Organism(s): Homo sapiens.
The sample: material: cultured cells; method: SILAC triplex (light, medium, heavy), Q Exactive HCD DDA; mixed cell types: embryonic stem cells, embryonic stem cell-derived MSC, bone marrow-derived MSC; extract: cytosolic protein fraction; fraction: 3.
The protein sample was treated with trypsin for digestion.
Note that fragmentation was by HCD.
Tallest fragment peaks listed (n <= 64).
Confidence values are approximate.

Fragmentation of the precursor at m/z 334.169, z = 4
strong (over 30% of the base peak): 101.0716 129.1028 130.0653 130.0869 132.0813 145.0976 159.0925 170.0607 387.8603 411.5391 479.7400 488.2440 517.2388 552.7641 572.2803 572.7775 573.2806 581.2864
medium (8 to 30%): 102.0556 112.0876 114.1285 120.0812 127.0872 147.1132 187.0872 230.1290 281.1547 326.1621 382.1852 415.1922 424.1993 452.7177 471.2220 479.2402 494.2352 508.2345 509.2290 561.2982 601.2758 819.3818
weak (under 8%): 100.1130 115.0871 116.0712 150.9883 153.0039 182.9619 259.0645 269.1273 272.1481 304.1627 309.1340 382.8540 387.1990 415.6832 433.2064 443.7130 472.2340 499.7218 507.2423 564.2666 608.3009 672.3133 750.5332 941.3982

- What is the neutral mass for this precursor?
  First m/z − 1.00728, then × 4: 1332.647 Da.

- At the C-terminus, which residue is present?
  K (lysine).

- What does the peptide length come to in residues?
  10 amino acid residues.

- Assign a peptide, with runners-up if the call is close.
    TAWREEEREK - near certain, 99%

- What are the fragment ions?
  102.0556 (imm(E)); 112.0876 (imm(R-NH3)); 129.1028 (y1-H2O); 130.0869 (y1-NH3); 145.0976 (a2); 147.1132 (y1); 159.0925 (imm(W)); 272.1481 (y4-H2O²⁺); 281.1547 (y4²⁺); 387.8603 (y8³⁺); 411.5391 (y9³⁺); 415.1922 (internal REE); 472.2340 (internal WRE); 479.2402 (y7-H2O²⁺); 479.7400 (y7-NH3²⁺); 488.2440 (y7²⁺); 561.2982 (y4); 572.2803 (y8-H2O²⁺); 572.7775 (y8-NH3²⁺); 573.2806 (y8-NH3²⁺ isotope); 581.2864 (y8²⁺); 601.2758 (internal WREE); 608.3009 (y9-NH3²⁺); 819.3818 (y6)

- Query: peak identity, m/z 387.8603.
  The ion at m/z 387.8603 is y8³⁺, corresponding to the last 8 residues (WREEEREK), charge 3+.

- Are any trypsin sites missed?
  2 missed, following R4 and R8.